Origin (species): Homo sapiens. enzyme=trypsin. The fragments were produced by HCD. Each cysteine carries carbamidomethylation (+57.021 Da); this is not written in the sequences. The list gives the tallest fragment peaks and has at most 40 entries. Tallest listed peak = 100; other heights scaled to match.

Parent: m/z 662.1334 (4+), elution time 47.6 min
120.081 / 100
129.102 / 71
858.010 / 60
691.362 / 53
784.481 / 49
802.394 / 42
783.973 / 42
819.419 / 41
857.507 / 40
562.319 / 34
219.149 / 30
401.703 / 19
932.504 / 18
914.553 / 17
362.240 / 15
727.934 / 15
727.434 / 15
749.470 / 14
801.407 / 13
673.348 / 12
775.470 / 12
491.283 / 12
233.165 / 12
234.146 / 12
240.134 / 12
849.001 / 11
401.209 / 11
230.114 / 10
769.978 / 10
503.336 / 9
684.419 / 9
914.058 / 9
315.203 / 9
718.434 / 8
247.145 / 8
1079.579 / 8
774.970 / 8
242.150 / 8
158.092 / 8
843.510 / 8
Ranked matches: {"FVKKFVKTQLFSLFIQEAEKSK": 0.99}
Modified residues: none; Chemical formula: C127H201N29O32; Error: +2.0 ppm; Source protein: DENN domain-containing protein 2D (DENND2D, Q9H6A0); Location: 421-442; Organism: Homo sapiens; Measured neutral mass: 2644.504 Da; Residues the ladder does not order: F1-V2, F5-V6, K7-S12, S21-K22
Labelled peaks:
120.081 / 100 immonium F
129.102 / 71 y1-H2O
858.010 / 60 b14++ 13C
691.362 / 53 y6
784.481 / 49 b13++ 13C
802.394 / 42 y7-NH3
783.973 / 42 b13++
819.419 / 41 y7
857.507 / 40 b14++
562.319 / 34 y5
219.149 / 30 a2
401.703 / 19 y7-NH3++
932.504 / 18 y8
914.553 / 17 b15++ 13C
362.240 / 15 y3
727.934 / 15 b12++ 13C
727.434 / 15 b12++
749.470 / 14 b6
801.407 / 13 y7-H2O
673.348 / 12 y6-H2O
775.470 / 12 b13-H2O++ 13C
491.283 / 12 y4
233.165 / 12 unknown
234.146 / 12 y2
240.134 / 12 unknown
849.001 / 11 b14-NH3++
401.209 / 11 y7-H2O++
230.114 / 10 TQ internal
769.978 / 10 unknown
503.336 / 9 b4
684.419 / 9 unknown
914.058 / 9 b15++
315.203 / 9 unknown
718.434 / 8 b12-H2O++
247.145 / 8 b2
1079.579 / 8 y9
774.970 / 8 b13-H2O++
242.150 / 8 QL internal
158.092 / 8 unknown
843.510 / 8 unknown